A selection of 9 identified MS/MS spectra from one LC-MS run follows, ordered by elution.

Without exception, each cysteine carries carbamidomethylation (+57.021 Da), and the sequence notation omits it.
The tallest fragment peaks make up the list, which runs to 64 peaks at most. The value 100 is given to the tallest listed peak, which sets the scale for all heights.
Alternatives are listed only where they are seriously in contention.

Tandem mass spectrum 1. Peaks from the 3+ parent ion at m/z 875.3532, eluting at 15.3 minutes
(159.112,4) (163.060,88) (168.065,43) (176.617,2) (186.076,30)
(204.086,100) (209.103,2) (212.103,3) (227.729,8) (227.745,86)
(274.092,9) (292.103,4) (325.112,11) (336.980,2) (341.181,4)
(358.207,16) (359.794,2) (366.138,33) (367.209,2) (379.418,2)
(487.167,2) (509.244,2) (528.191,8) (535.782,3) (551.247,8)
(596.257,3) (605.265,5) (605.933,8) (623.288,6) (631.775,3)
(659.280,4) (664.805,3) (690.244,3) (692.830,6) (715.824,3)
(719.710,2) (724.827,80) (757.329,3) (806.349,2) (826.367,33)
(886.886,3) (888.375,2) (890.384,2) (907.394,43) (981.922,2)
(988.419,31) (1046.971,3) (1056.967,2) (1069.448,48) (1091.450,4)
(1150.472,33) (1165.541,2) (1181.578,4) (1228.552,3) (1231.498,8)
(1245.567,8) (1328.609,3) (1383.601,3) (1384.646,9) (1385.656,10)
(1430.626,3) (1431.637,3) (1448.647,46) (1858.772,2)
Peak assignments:
- y3 +PNK, 358.21
- y8, 988.42
- b5, 509.24
- b7 +M(ox)T, 757.33
- b8 +M, 888.38
- y3-NH3, 341.18
- a2, 159.11
- HexNAc-2H2O, 168.07
- HexNAc-H2O, 186.08
- HexNAc, 204.09
- HexHexNAc, 366.14
- Hex2HexNAc, 528.19
- Y2^3+, 551.25
- Y3^3+, 605.27
- Y0^2+, 623.29
- Y4^3+, 659.28
- Y1^2+, 724.83
- Y2^2+, 826.37
- Y3^2+, 907.39
- Y5^2+, 1069.45
- Y0, 1245.57
- Y1, 1448.65
- internal-AH, 209.10
- internal-PN, 212.10
Top hit: SVAHNM(ox)TMPNK plus an N-glycan near 1378 Da; its composition is open 90%

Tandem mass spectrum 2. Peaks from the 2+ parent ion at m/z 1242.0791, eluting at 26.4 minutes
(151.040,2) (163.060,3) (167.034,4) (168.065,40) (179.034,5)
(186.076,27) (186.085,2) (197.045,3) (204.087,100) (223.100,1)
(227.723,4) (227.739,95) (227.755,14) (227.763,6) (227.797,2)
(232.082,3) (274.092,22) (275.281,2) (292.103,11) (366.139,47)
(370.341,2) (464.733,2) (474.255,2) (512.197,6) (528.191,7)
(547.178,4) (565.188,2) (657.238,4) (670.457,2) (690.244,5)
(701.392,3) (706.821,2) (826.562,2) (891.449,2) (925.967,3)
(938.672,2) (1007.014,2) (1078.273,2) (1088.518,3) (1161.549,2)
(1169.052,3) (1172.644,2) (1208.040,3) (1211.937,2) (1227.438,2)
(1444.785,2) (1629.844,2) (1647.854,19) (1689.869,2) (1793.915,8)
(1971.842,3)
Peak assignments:
- y6, 701.39
- y11, 1172.64
- b2 +AN, 186.09
- HexNAc-2H2O, 168.07
- HexNAc-H2O, 186.08
- HexNAc, 204.09
- HexHexNAc, 366.14
- HexHexNAcFuc, 512.20
- Hex2HexNAc, 528.19
- Y2^2+, 925.97
- Y3^2+, 1007.01
- Y5^2+, 1169.05
- Y0, 1444.79
- Y1, 1647.85
- Y1+Fuc, 1793.92
Top hit: ANSTGTLVITNPTR with an N-glycan of about 1038 Da, composition not settled 90%

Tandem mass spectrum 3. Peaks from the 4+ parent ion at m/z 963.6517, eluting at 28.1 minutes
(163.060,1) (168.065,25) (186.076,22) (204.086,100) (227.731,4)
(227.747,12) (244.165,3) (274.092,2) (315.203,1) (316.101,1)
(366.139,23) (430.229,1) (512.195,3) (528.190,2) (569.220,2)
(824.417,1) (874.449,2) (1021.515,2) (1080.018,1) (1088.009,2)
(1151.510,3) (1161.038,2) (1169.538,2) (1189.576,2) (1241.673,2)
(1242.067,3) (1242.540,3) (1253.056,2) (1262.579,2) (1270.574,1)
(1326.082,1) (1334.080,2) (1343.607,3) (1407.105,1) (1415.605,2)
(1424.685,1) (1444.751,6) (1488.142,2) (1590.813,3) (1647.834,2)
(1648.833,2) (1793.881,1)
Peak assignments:
- y2 +PK, 244.17
- y3 +A, 315.20
- y4 +D, 430.23
- y8, 874.45
- y9 +F, 1021.52
- y13, 1424.69
- HexNAc-2H2O, 168.07
- HexNAc-H2O, 186.08
- HexNAc, 204.09
- HexHexNAc, 366.14
- HexHexNAcFuc, 512.20
- Hex2HexNAc, 528.19
- Y1^2+, 1151.51
- Y2^2+, 1253.06
- Y2+Fuc^2+, 1326.08
- Y3^2+, 1334.08
Top hit: GTNESDASSTQFTTEIDAPK carrying about 1753 Da of N-glycan of unsettled composition 90%

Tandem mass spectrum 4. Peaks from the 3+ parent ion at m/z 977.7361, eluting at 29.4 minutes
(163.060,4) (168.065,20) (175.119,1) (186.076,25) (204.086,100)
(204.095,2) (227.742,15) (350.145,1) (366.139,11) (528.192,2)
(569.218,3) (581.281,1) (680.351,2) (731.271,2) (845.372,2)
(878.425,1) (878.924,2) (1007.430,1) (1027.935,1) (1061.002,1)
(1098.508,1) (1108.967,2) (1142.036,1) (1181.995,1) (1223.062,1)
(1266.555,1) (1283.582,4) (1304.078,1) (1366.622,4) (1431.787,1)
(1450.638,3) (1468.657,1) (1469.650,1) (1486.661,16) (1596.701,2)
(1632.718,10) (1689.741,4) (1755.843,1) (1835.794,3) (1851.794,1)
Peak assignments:
- y1 +R, 175.12
- y4 +GWY, 581.28
- y5 +V, 680.35
- y9, 1098.51
- HexNAc-2H2O, 168.07
- HexNAc-H2O, 186.08
- HexNAc, 204.09
- HexHexNAc, 366.14
- Hex2HexNAc, 528.19
- Y2^2+, 845.37
- Y4^2+, 1007.43
- Y0, 1283.58
- Y1, 1486.66
- Y1+Fuc, 1632.72
- Y2, 1689.74
- Y2+Fuc, 1835.79
- Y3, 1851.79
Top hit: N(HexNAc5Hex3Fuc1)ATGMEVGWYR 90%
Modified residues: an N-glycan of composition HexNAc5Hex3Fuc1 on N1
Calculated monoisotopic mass: 2930.1897 Da
Precursor mass error: -1.1 ppm

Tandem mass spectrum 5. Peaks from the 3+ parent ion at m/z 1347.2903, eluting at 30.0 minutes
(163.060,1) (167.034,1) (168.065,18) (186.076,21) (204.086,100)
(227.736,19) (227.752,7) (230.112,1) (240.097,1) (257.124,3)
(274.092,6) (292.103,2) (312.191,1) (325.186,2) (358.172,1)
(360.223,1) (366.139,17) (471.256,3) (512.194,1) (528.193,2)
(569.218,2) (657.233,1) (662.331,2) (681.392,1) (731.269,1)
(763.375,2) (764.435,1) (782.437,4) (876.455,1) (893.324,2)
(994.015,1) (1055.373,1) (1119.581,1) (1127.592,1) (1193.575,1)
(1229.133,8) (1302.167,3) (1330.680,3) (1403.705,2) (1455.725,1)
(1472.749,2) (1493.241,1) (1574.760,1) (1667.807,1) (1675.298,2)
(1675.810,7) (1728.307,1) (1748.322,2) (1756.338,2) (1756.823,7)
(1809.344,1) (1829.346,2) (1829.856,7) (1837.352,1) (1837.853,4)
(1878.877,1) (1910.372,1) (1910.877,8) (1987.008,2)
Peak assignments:
- y5, 662.33
- y6 +T, 763.38
- y7 +L, 876.46
- y13, 1472.75
- b4, 471.26
- b6 +PL, 681.39
- b7 +T, 782.44
- y13-NH3, 1455.73
- b3-H2O, 325.19
- b7-H2O, 764.44
- HexNAc-2H2O, 168.07
- HexNAc-H2O, 186.08
- HexNAc, 204.09
- HexHexNAc, 366.14
- Hex2HexNAc, 528.19
- Y0^2+, 1127.59
- Y1^2+, 1229.13
- Y2^2+, 1330.68
- internal-TQ, 230.11
- internal-QQ, 257.12
- internal-PLT, 312.19
- internal-TQQ, 358.17
Top hit: ITQQPLTPASQVNLTCQVQK carrying about 1785 Da of N-glycan of unsettled composition, taking the precursor as the M+1 isotope peak 90%

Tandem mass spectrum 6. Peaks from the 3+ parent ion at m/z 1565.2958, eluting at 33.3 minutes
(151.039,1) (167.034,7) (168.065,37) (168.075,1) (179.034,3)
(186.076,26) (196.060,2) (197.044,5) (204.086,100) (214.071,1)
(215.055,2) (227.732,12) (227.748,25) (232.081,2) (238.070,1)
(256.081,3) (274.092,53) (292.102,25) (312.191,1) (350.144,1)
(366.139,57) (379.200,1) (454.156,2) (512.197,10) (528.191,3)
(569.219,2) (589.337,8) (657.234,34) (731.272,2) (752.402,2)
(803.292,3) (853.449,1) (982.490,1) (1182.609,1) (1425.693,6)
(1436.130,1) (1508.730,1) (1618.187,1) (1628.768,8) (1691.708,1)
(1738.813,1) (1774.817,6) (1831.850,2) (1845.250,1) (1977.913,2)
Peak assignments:
- y3 +TMK, 379.20
- y5 +PL, 589.34
- y6 +Y, 752.40
- y7 +T, 853.45
- y8 +E, 982.49
- y10 +SL, 1182.61
- HexNAc-2H2O, 168.07
- HexNAc-H2O, 186.08
- HexNAc, 204.09
- NeuAc-H2O, 274.09
- NeuAc, 292.10
- HexHexNAc, 366.14
- HexHexNAcFuc, 512.20
- Hex2HexNAc, 528.19
- HexHexNAcNeuAc, 657.23
- Y0, 1425.69
- Y1, 1628.77
- Y1+Fuc, 1774.82
- Y2, 1831.85
- Y2+Fuc, 1977.91
- internal-PLT, 312.19
Top hit: NESLETYPLTMK plus an N-glycan near 3268 Da; its composition is open 90%

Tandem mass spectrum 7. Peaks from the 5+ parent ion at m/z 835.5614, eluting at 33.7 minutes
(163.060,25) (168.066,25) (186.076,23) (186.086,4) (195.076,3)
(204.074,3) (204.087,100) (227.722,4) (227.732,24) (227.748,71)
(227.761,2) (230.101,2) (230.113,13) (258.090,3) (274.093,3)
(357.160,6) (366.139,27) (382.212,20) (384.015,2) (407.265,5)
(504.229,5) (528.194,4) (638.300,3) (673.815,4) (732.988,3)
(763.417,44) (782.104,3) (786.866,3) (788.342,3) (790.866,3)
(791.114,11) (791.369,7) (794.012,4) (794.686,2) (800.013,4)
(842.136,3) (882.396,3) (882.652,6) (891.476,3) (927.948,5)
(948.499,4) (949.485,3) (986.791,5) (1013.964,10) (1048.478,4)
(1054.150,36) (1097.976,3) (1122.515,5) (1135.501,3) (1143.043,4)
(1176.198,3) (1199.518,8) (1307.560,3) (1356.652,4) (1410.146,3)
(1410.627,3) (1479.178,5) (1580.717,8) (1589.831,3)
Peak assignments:
- y3 +FIK, 407.27
- y6 +PCV, 763.42
- y6^2+, 382.21
- y7 +Q, 891.48
- y8 +G, 948.50
- y12, 1356.65
- y16^2+, 927.95
- y18^2+ +GD, 1013.96
- b2 +TQ, 230.11
- b21^2+, 1097.98
- HexNAc-2H2O, 168.07
- HexNAc-H2O, 186.08
- HexNAc, 204.09
- HexHexNAc, 366.14
- Hex2HexNAc, 528.19
- Y1^4+, 790.87
- Y1^3+, 1054.15
- Y0^2+, 1479.18
- Y1^2+, 1580.72
- internal-GQ, 186.09
- internal-PC, 258.09
- internal-PCV, 357.16
- internal-PCVF, 504.23
Top hit: TQLGN(HexNAc2Hex5)CSGIGDPTHYGYSTGQPCVFIK 90%
Modified residues: an N-glycan of composition HexNAc2Hex5 on N5
Calculated monoisotopic mass: 4172.7712 Da
Precursor mass error: -0.1 ppm

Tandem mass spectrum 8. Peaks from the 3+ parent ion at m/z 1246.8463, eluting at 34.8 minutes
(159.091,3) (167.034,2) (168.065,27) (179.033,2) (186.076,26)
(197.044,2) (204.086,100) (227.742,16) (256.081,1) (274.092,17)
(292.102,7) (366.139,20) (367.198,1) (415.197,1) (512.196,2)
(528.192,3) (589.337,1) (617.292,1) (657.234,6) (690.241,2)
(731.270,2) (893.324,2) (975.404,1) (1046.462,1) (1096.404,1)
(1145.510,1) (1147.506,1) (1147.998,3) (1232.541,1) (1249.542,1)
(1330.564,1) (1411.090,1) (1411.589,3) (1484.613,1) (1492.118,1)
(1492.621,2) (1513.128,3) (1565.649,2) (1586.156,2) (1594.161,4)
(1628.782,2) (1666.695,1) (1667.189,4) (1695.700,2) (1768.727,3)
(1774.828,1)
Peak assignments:
- y3 +GYK, 367.20
- y5 +SY, 617.29
- y8 +NDE, 975.40
- y10 +GL, 1145.51
- y11 +S, 1232.54
- b3 +LDW, 415.20
- HexNAc-2H2O, 168.07
- HexNAc-H2O, 186.08
- HexNAc, 204.09
- HexHexNAc, 366.14
- HexHexNAcFuc, 512.20
- Hex2HexNAc, 528.19
- Y1^2+, 1147.51
- Y4^2+, 1411.09
- Y5^2+, 1492.12
- imm W, 159.09
- Y1^2+ 13C, 1148.00
- Y4^2+ 13C, 1411.59
- Y5^2+ 13C, 1492.62
Top hit: LDWLGNCSGLNDESYGYK plus an N-glycan near 1648 Da; its composition is open 90%

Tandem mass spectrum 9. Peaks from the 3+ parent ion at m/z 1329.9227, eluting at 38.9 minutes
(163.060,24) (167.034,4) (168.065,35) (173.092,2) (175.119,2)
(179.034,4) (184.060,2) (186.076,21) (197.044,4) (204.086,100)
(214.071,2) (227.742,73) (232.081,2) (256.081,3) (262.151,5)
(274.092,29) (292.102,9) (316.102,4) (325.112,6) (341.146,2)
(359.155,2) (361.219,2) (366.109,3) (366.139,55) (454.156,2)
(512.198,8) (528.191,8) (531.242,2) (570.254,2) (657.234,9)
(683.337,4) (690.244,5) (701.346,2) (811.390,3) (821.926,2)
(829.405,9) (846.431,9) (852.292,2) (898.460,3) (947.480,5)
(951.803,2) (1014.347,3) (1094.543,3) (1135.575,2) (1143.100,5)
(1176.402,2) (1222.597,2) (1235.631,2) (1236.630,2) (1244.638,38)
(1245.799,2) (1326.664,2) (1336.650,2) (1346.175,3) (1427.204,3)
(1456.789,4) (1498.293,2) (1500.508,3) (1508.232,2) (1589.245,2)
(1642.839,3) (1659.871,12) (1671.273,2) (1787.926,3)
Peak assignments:
- y1 +R, 175.12
- y2 +S, 262.15
- y3 +V, 361.22
- y13, 1456.79
- b2 +TA, 173.09
- b4 +AD, 359.16
- b6 +AT, 531.24
- b8 +GL, 701.35
- b9 +Q, 829.41
- b16, 1642.84
- b4-H2O, 341.15
- b7-H2O, 570.25
- b8-H2O, 683.34
- b9-H2O, 811.39
- HexNAc-2H2O, 168.07
- HexNAc-H2O, 186.08
- HexNAc, 204.09
- HexHexNAc, 366.14
- Hex2HexNAc, 528.19
- Y3^3+, 951.80
- Y0^2+, 1143.10
- Y1^2+, 1244.64
- Y2^2+, 1346.18
- Y3^2+, 1427.20
- Y4^2+, 1508.23
- Y5^2+, 1589.25
Top hit: TAADATGLQPILNQFTPANVSR plus an N-glycan near 1703 Da; its composition is open 90%

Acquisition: Enzymatic digestion was performed using trypsin. Fragmentation method: HCD.